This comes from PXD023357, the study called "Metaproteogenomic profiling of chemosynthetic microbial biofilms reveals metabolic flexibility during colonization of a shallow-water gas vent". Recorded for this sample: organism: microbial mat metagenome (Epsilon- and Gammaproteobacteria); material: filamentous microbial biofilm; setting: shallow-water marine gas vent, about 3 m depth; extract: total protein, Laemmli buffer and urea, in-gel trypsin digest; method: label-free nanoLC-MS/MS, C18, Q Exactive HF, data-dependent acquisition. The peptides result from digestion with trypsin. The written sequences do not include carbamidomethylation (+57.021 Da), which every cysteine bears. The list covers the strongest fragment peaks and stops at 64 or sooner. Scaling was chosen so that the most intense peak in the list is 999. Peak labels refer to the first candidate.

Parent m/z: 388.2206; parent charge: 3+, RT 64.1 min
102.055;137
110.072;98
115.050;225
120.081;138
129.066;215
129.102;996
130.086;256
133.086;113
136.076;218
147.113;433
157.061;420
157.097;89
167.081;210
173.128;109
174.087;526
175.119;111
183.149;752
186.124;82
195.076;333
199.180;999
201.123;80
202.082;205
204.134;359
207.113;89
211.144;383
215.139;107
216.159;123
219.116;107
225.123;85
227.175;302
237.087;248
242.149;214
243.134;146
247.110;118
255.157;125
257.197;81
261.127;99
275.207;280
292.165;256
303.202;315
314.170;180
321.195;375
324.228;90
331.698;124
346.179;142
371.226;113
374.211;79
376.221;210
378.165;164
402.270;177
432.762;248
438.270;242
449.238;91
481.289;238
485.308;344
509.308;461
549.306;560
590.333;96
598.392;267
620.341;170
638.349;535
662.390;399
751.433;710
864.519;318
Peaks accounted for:
E immonium	102.055
y1-H2O	129.102
y1-NH3	130.086
Y immonium	136.076
y1	147.113
a2	174.087
b2	202.082
y4++	255.157
y2-H2O	257.197
y2	275.207
internal LEA	314.170
y8+++	321.195
internal PLL	324.228
y6++	376.221
y7++	432.762
y3	438.270
y8++	481.289
y4	509.308
y5-H2O	620.341
y5	638.349
y6	751.433
y7	864.519
Hits: {"NSPLLEAYKK": "confident"}
Elemental formula: C53H87N13O16 | Monoisotopic mass: 1161.6394 Da | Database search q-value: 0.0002